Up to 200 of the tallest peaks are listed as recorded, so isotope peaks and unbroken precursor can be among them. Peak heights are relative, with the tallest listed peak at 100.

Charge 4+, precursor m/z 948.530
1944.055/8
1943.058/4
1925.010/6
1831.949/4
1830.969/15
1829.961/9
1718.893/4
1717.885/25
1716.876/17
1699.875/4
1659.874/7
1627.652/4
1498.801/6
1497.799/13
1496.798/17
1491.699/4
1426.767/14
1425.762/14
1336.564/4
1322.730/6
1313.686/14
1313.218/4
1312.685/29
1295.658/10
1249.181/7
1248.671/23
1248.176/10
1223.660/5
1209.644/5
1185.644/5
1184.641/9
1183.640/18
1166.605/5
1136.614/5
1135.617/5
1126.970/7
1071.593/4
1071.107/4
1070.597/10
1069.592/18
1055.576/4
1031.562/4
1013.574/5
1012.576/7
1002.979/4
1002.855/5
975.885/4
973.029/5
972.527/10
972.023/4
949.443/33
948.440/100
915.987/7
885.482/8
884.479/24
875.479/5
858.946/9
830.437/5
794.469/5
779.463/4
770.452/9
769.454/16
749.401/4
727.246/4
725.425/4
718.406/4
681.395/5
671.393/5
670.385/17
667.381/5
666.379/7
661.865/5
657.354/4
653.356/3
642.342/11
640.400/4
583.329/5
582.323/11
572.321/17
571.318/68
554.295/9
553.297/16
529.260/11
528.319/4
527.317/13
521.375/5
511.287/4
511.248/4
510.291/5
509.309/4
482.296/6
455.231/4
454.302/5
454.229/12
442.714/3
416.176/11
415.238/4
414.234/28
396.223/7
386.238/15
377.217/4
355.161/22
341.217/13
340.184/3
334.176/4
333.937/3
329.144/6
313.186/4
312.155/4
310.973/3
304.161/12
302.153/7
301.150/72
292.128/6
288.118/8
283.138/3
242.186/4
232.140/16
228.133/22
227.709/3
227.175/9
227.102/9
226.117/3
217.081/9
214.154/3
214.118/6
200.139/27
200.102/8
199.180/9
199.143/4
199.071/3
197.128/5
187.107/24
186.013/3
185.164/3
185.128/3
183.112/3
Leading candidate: SVNILISEAQLKPEQVVILGYAIENGKDVVPLEGR
Reliability: very strong, 99%
Runners-up: none close
Chemical formula: C170H284N44O53; Intensity explained: 72%; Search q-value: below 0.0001; Observed mass: 3790.091 Da
Fragment assignments: 232.140 y2; 571.318 y5; 670.385 y6; 769.454 y7; 884.479 y8; 1012.576 y9; 1069.592 y10; 1183.640 y11; 1312.685 y12; 1425.762 y13; 1496.798 y14; 1659.874 y15; 830.437 y15++; 1716.876 y16; 858.946 y16++; 1829.961 y17; 1943.058 y18; 972.023 y18++; 1248.176 y23++; 187.107 b2; 301.150 b3; 414.234 b4; 527.317 b5; 640.400 b6; 1055.576 b10; 875.479 b16++; 653.356 y6-NH3; 1166.605 y11-NH3; 1295.658 y12-NH3; 283.138 b3-H2O; 396.223 b4-H2O; 509.309 b5-H2O; 510.291 b5-NH3; 386.238 a4; 185.128 internal-AI; 197.128 internal-VP; 199.071 internal-SE-H2O; 199.143 internal-VV; 199.180 internal-IL-CO; 200.102 internal-AQ; 200.139 internal-NI-CO; 214.118 internal-VN; 217.081 internal-SE; 227.102 internal-PE; 227.175 internal-IL; 228.133 internal-NI; 242.186 internal-LK; 288.118 internal-SEA; 292.128 internal-GYA; 313.186 internal-AQL; 329.144 internal-EAQ; 334.176 internal-LGY; 340.184 internal-PLE; 341.217 internal-NIL; 355.161 internal-PEQ; 416.176 internal-SEAQ; 454.229 internal-PEQV; 454.302 internal-NILI; 553.297 internal-PEQVV; 666.379 internal-PEQVVI; 302.153 b3 iso1; 415.238 b4 iso1; 455.231 internal-PEQV iso1; 528.319 b5 iso1; 554.295 internal-PEQVV iso1; 572.321 y5 iso1; 667.381 internal-PEQVVI iso1; 671.393 y6 iso1; 770.452 y7 iso1; 885.482 y8 iso1; 1013.574 y9 iso1; 1070.597 y10 iso1; 1071.593 y10 iso2; 1184.641 y11 iso1; 1185.644 y11 iso2; 1248.671 y23++ iso1; 1249.181 y23++ iso2; 1313.686 y12 iso1; 1426.767 y13 iso1; 1497.799 y14 iso1; 1498.801 y14 iso2; 1717.885 y16 iso1; 1718.893 y16 iso2; 1830.969 y17 iso1; 1944.055 y18 iso1

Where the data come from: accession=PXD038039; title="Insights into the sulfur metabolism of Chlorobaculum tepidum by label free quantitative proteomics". This one is from Chlorobaculum tepidum TLS. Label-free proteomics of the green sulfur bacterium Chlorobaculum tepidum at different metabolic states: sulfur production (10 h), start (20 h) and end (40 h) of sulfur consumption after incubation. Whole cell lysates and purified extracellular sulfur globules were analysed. Proteolysis was carried out with trypsin. For these spectra the fragmentation method was HCD.